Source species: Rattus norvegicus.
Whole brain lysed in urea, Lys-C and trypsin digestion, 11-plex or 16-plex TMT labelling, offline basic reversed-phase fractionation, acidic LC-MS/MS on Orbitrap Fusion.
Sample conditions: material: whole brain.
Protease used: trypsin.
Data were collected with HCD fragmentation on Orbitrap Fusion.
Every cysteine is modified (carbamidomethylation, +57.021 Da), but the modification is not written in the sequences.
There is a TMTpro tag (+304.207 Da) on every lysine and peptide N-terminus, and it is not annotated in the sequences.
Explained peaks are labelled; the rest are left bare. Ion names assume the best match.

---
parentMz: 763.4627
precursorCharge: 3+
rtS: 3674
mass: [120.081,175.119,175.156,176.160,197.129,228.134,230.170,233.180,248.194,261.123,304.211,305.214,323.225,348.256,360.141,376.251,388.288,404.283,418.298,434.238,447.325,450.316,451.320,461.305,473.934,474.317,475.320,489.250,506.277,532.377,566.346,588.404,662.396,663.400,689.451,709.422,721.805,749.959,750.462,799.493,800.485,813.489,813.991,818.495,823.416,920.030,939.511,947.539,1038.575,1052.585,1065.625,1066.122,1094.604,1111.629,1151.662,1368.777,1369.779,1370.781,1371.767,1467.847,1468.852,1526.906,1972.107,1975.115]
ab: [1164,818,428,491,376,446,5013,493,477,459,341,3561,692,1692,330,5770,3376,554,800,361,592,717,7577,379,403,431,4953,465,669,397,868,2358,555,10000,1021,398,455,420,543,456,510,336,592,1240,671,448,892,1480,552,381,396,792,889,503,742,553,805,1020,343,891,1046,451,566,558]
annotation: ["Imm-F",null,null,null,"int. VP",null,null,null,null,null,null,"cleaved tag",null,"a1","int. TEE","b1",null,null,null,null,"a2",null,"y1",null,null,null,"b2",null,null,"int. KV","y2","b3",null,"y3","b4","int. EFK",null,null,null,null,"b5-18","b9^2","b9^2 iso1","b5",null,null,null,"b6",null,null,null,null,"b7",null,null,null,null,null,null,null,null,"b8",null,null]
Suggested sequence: AVITEEFKVPDK (confidence 99%)
PTMs: only the fixed ones; Elemental formula: C87[13C]21H177N17[15N]6O29; Intensity explained: 60%; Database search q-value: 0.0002; Species: Rattus norvegicus; Measured neutral mass: 2287.366 Da; Order taken from the database: none